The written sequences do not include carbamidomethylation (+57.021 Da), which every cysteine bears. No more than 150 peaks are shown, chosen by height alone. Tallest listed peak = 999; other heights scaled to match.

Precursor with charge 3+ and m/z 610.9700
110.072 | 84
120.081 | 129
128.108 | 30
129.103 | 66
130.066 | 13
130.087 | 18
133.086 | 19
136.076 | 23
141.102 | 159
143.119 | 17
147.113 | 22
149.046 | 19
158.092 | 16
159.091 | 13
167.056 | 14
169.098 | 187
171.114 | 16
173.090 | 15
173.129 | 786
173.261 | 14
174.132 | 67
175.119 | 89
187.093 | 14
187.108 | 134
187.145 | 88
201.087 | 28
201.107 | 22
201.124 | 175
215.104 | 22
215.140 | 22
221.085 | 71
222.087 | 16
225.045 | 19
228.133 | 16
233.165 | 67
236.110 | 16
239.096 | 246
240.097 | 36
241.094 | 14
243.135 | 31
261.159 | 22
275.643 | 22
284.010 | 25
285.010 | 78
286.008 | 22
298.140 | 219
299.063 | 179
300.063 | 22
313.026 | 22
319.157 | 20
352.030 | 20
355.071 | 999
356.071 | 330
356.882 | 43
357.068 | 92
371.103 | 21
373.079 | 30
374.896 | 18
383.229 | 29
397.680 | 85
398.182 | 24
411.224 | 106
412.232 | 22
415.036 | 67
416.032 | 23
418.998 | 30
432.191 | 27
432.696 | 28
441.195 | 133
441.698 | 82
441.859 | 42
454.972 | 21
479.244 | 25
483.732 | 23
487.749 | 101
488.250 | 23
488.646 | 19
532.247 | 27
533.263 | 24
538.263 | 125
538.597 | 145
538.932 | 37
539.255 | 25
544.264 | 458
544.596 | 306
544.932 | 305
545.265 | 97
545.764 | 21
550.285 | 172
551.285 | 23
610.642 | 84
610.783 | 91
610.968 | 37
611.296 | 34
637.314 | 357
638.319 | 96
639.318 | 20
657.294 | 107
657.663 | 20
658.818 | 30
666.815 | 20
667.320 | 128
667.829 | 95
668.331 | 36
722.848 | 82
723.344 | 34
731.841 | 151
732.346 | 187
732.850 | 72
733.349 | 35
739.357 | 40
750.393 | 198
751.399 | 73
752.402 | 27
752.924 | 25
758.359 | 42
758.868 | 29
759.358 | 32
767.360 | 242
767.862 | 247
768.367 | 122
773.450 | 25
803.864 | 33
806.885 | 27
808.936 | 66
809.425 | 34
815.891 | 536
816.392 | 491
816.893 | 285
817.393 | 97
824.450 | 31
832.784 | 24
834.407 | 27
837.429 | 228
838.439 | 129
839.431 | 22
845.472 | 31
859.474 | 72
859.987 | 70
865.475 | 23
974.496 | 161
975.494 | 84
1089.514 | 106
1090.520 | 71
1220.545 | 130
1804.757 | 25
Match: SIPAEIMDHSISPFMR
Estimated confidence: very high
Modified residues: none; Chemical formula: C80H127N21O24S2; Calculated mass: 1829.8804 Da; Precursor mass error: +4.2 ppm; Share of listed intensity explained: 63%; Bonds covered: 12 of 15
Fragment ions:
Imm-H	110.072
Imm-F	120.081
internal PA-CO	141.102
y1-NH3	158.092
internal PA	169.098
a2	173.129
a2 iso1	174.132
y1	175.119
internal AE	201.087
b2	201.124
internal EI-CO	215.140
internal EI	243.135
y4++	275.643
internal PAE	298.140
y5++	319.157
internal IPAE	411.224
y8++	487.749
y8++ iso1	488.250
b10-H2O++	532.247
y4-NH3	533.263
y14+++	544.264
y14+++ iso1	544.596
y14+++ iso2	544.932
y14+++ iso3	545.265
y4	550.285
y4 iso1	551.285
prec+++	610.968
y5	637.314
y5 iso1	638.319
y5 iso2	639.318
internal PAEIMD	657.294
y11-NH3++	658.818
y11++	667.320
y12-H2O++	722.848
y12-H2O++ iso1	723.344
y12++	731.841
y12++ iso1	732.346
y12++ iso2	732.850
y12++ iso3	733.349
y6	750.393
y6 iso1	751.399
y6 iso2	752.402
y13-H2O++	758.359
y13-H2O++ iso1	758.868
y13++	767.360
y13++ iso1	767.862
y13++ iso2	768.367
y14-H2O++	806.885
y14++	815.891
y14++ iso1	816.392
y14++ iso2	816.893
y14++ iso3	817.393
y7	837.429
y7 iso1	838.439
y8	974.496
y8 iso1	975.494
y9	1089.514
y9 iso1	1090.520
y10	1220.545

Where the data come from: Sample organism: Homo sapiens. For these spectra the fragmentation method was HCD.